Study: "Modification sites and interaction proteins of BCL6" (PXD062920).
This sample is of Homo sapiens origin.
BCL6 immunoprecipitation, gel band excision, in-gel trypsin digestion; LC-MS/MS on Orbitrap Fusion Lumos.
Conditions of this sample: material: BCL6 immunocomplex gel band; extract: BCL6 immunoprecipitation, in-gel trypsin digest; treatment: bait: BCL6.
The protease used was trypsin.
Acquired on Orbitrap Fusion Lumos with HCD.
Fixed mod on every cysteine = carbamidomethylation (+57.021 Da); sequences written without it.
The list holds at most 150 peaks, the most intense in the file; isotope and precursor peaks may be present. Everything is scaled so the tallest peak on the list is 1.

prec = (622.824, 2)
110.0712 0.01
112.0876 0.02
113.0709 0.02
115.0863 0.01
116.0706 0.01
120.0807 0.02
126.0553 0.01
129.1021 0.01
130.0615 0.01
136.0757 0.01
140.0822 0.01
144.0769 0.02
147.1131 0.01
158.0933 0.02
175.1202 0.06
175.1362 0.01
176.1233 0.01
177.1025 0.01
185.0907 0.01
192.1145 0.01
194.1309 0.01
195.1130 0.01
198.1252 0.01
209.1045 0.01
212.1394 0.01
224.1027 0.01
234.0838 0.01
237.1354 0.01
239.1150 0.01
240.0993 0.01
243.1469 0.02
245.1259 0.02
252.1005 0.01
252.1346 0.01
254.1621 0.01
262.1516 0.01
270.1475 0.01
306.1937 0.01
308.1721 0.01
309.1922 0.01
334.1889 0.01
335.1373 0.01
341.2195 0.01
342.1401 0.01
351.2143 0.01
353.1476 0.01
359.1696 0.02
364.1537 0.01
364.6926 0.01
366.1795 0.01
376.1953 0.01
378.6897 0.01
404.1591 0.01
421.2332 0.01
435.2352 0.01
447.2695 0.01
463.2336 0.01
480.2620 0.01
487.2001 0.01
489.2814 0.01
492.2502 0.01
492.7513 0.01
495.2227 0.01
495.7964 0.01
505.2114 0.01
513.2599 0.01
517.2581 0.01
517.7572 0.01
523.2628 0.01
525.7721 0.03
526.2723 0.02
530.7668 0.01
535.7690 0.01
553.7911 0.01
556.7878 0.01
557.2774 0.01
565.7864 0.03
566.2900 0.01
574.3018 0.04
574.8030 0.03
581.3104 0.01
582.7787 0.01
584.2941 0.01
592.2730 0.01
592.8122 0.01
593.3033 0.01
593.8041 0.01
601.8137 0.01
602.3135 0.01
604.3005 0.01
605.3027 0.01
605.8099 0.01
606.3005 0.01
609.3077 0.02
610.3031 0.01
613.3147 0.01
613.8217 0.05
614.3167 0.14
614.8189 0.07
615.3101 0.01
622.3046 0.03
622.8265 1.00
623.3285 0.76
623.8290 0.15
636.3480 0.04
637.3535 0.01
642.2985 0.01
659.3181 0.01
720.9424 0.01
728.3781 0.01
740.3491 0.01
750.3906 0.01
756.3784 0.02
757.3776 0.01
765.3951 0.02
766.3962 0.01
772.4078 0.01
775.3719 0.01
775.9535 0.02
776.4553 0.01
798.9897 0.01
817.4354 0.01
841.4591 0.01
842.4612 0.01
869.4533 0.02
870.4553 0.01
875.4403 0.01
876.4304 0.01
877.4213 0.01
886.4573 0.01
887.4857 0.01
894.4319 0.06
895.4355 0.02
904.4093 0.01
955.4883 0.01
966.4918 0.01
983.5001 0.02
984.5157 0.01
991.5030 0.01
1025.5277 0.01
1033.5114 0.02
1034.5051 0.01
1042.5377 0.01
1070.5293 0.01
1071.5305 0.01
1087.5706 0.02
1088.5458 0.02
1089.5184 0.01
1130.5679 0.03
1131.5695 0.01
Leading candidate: PPREEFLNSR
Match confidence: 99%
Also possible: none
Elemental formula: C54H85N17O17
Bonds covered: 9 of 9
Protein: B-cell lymphoma 6 protein (BCL6, P41182)
Position in protein: 138-147
Species: Homo sapiens
Observed mass: 1243.633 Da
Assignments:
- 112.0876: imm R-17
- 120.0807: imm F
- 158.0933: y1-17
- 175.1202: y1
- 176.1233: y1+i
- 177.1025: b2-18
- 195.1130: b2
- 245.1259: y2-17
- 254.1621: int PR
- 262.1516: y2
- 334.1889: b3-17
- 351.2143: b3
- 359.1696: y3-17
- 376.1953: y3
- 378.6897: b6(2+)
- 435.2352: b7(2+)
- 463.2336: b4-17
- 480.2620: b4
- 489.2814: y4
- 492.2502: b8(2+)
- 492.7513: b8(2+)+i
- 517.2581: y8-17(2+)
- 517.7572: y8-17(2+)+i
- 525.7721: y8(2+)
- 526.2723: y8(2+)+i
- 535.7690: b9(2+)
- 565.7864: y9-17(2+)
- 566.2900: y9-17(2+)+i
- 574.3018: y9(2+)
- 574.8030: y9(2+)+i
- 581.3104: a5
- 592.2730: b5-17
- 609.3077: b5
- 613.8217: parent-18(2+)
- 614.3167: parent-17(2+)
- 614.8189: parent-17(2+)+i
- 622.8265: parent(2+)
- 623.3285: parent(2+)+i
- 623.8290: parent(2+)+2i
- 636.3480: y5
- 637.3535: y5+i
- 659.3181: int PREEF
- 728.3781: a6
- 756.3784: b6
- 757.3776: b6+i
- 765.3951: y6
- 766.3962: y6+i
- 772.4078: int PREEFL
- 841.4591: a7
- 842.4612: a7+i
- 869.4533: b7
- 870.4553: b7+i
- 876.4304: y7-18
- 877.4213: y7-17
- 894.4319: y7
- 895.4355: y7+i
- 983.5001: b8
- 1033.5114: y8-17
- 1042.5377: a9
- 1070.5293: b9
- 1071.5305: b9+i
- 1130.5679: y9-17
- 1131.5695: y9-17+i